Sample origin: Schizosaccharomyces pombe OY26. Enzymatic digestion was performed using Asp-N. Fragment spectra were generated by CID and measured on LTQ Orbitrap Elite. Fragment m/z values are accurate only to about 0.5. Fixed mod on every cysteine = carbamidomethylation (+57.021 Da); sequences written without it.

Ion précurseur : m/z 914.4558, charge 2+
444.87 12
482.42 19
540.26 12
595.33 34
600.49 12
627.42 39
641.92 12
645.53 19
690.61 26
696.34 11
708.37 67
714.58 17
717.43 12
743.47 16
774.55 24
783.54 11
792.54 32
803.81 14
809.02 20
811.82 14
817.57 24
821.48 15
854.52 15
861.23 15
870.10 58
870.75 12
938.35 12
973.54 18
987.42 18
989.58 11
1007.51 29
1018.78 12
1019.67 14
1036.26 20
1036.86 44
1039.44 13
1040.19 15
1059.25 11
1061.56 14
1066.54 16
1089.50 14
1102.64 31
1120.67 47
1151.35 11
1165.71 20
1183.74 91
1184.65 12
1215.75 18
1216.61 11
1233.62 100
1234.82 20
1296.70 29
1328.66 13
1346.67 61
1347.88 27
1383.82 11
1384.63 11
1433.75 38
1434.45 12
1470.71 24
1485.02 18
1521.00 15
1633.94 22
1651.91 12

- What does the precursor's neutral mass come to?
  1826.897 Da; that is (m/z − 1.00728) times 2.

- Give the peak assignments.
  482.42	y5+
595.33	y6+
627.42	b6-H2O+
645.53	b6+
708.37	y7+
774.55	b7-H2O+
792.54	b7+
821.48	y8+
989.58	b9-H2O+
1007.51	b9+
1036.86	y10+
1102.64	b10-H2O+
1120.67	b10+
1165.71	y11-H2O+
1183.74	y11+
1184.65	y11+ iso1
1215.75	b11-H2O+
1233.62	b11+
1296.70	y12+
1328.66	b12-H2O+
1346.67	b12+
1383.82	y13+
1384.63	y13+ iso1
1433.75	b13+
1470.71	y14+
1521.00	b14+
1633.94	b15-H2O+
1651.91	b15+

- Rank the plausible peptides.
  * DEISSLFQSLILSSMSA - 0.99

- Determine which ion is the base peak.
  m/z 1233.62: b11+, the first 11 residues (DEISSLFQSLI), charge 1+.

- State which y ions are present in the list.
  y5, y6, y7, y8, y10, y11, y12, y13 and y14.